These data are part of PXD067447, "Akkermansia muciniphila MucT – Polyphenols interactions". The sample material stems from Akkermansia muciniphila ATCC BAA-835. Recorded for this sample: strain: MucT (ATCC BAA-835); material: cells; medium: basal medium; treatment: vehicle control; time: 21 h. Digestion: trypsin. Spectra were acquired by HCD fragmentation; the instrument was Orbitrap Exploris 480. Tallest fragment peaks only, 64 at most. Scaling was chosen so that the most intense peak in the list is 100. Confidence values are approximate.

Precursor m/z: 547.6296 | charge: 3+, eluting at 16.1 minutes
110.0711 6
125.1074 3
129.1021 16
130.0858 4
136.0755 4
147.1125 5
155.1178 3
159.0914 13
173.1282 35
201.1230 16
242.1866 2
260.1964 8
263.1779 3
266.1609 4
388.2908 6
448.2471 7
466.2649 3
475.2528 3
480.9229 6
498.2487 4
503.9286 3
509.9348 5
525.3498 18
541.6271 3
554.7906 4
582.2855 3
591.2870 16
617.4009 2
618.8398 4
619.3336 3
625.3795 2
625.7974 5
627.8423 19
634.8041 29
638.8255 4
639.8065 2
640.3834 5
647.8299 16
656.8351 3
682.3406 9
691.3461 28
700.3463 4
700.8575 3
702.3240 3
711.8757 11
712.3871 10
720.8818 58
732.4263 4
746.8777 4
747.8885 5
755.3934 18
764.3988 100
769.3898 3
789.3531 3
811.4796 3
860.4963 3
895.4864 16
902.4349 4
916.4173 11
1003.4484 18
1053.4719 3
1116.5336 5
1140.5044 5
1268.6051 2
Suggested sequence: LSWTREEVDHKLK (99%)
Chemical formula: C73H117N21O22; Mass error: -0.8 ppm; Share of listed intensity explained: 63%; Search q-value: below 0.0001; From protein: Glutamate dehydrogenase (Amuc_2051, B2UP90); Residues: 391-403; Species: Akkermansia muciniphila; Measured neutral mass: 1639.867 Da; Residues the ladder does not order: T4-E7, V8-D9
Peak labels: y1 +K = 147.1125, y2 +L = 260.1964, y3 +K = 388.2908, y4 +H = 525.3498, y4++ = 263.1779, y10++ = 627.8423, y11++ +W = 720.8818, y11+++ = 480.9229, y12++ +S = 764.3988, y12+++ = 509.9348, b2 +LS = 201.1230, b7 = 902.4349, b9 +VD = 1116.5336, b11++ +HK = 691.3461, b12++ +L = 747.8885, y1-H2O = 129.1021, y1-NH3 = 130.0858, y2-H2O = 242.1866, y10-H2O++ = 618.8398, y10-NH3++ = 619.3336, y11-H2O++ = 711.8757, b11-H2O++ = 682.3406, a2 = 173.1282, parent-H2O+++ = 541.6271, internal HK = 266.1609, immonium H = 110.0711, immonium W = 159.0914